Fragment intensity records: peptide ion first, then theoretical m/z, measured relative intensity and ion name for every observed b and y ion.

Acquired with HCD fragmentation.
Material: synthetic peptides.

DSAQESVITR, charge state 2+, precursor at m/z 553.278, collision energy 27
175.119 10 y1
203.066 29 b2
274.103 15 b3
276.167 30 y2
389.251 43 y3
402.162 17 b4
416.730 22 y7++
452.248 18 y8++
488.319 23 y4
495.764 2 y9++
531.205 12 b5
575.351 82 y5
618.237 2 b6
704.394 100 y6
717.305 2 b7
832.452 45 y7
903.489 16 y8

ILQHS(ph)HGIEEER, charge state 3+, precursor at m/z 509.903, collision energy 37
175.119 63 y1
227.175 13 b2
304.162 74 y2
427.189 12 b7++
433.204 25 y3
435.209 14 y7++
562.247 67 y4
587.238 8 y9++
675.331 28 y5
707.809 5 y11++
732.352 100 y6
853.372 3 b7
869.411 53 y7

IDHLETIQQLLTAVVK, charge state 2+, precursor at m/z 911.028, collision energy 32
147.113 35 y1
246.181 40 y2
366.177 100 b3
416.287 19 y4
479.261 29 b4
517.334 29 y5
539.780 29 b9++
608.304 38 b5
652.864 22 b11++
709.352 25 b6
796.972 21 y14++
1078.553 28 b9
1191.637 26 b10
1213.751 41 y11
1342.794 56 y12
1455.878 38 y13

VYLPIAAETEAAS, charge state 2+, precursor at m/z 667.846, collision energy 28
106.050 11 y1
177.087 21 y2
248.124 4 y3
263.139 100 b2
376.223 32 b3
377.167 4 y4
473.276 8 b4
478.214 6 y5
586.360 9 b5
607.257 6 y6
657.397 11 b6
728.434 12 b7
749.331 3 y8
857.477 10 b8
958.524 4 b9
959.468 12 y10
1072.552 2 y11
1087.567 10 b10
1158.604 5 b11

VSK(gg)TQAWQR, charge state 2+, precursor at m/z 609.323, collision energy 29
175.119 24 y1
187.108 6 b2
303.178 20 y2
429.246 11 b3
489.257 27 y3
516.273 39 y7++
522.267 3 b8++
530.293 4 b4
559.789 55 y8++
560.294 59 y4
658.352 3 b5
688.353 43 y5
729.389 6 b6
789.400 100 y6
915.468 3 b7
1031.538 15 y7
1043.527 1 b8
1118.570 11 y8

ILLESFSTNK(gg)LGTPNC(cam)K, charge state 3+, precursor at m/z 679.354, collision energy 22
147.113 2 y1
227.175 47 b2
307.143 1 y2
340.259 7 b3
469.302 5 b4
516.269 2 y8++
518.239 19 y4
556.334 4 b5
573.290 2 y9++
619.287 5 y5
623.814 3 y10++
624.335 7 b10++
667.330 7 y11++
676.308 30 y6
680.877 3 b11++
740.864 9 y12++
784.380 25 y13++
789.392 10 y7
848.902 29 y14++
905.444 100 y15++
945.475 1 b16++
961.986 17 y16++
1031.530 1 y8
1145.573 1 y9
1246.621 1 y10
1247.663 2 b10
1333.653 2 y11

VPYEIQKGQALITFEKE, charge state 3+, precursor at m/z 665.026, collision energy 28
148.060 4 y1
197.128 13 b2
276.155 15 y2
360.192 3 b3
383.703 1 y6++
405.198 5 y3
489.234 5 b4
522.280 2 b9++
552.266 6 y4
557.798 3 b10++
602.318 4 b5
614.340 7 b11++
632.351 100 y11++
653.314 19 y5
670.882 4 b12++
696.380 4 y12++
721.406 3 b13++
730.377 5 b6
752.922 11 y13++
766.398 13 y6
794.940 1 b14++
817.443 15 y14++
858.472 1 b7
859.462 3 b15++
879.482 5 y7
898.975 28 y15++
947.501 13 y16++
950.519 4 y8
1135.599 3 y10
1227.673 1 b11
1263.694 1 y11

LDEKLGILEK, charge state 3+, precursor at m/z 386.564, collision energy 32
147.113 79 y1
229.118 14 b2
276.155 60 y2
358.161 2 b3
389.239 76 y3
400.766 26 y7++
465.287 8 y8++
486.256 28 b4
502.324 15 y4
522.800 17 y9++
559.345 100 y5
599.340 2 b5
656.361 28 b6
672.429 99 y6
769.445 8 b7
800.524 28 y7
929.567 1 y8

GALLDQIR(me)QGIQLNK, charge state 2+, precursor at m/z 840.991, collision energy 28
129.066 2 b2
147.113 20 y1
242.150 72 b3
261.156 73 y2
355.234 14 b4
374.240 47 y3
470.261 14 b5
502.298 35 y4
533.804 23 b10++
590.346 21 b11++
598.320 20 b6
606.365 85 y10++
654.375 48 b12++
663.878 19 y11++
672.404 18 y6
710.917 23 b13++
711.404 16 b7
720.420 28 y12++
767.939 14 b14++
776.962 20 y13++
800.462 14 y7
881.520 23 b8
970.579 52 y8
1009.579 27 b9
1066.600 34 b10
1083.663 18 y9
1179.684 100 b11
1211.722 15 y10
1307.743 92 b12
1326.749 41 y11
1420.827 81 b13
1439.833 13 y12
1534.870 22 b14

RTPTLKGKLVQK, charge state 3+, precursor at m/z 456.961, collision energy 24
147.113 67 y1
456.257 33 b4
547.856 33 b10++
569.341 67 b5
611.885 100 b11++
672.440 67 y6

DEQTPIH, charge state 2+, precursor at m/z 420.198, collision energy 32
156.077 100 y1
245.077 20 b2
269.161 15 y2
366.214 52 y3
373.135 3 b3
467.261 22 y4
595.320 5 y5

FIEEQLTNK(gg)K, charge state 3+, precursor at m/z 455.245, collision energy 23
147.113 4 y1
252.150 3 y3++
261.160 42 b2
302.674 12 y4++
359.216 6 y5++
389.251 10 y2
390.202 10 b3
423.246 7 y6++
487.767 7 y7++
503.294 54 y3
519.245 11 b4
552.288 59 y8++
604.341 100 y4
608.830 22 y9++
647.304 46 b5
717.425 29 y5
760.388 11 b6
845.484 8 y6
974.527 2 y7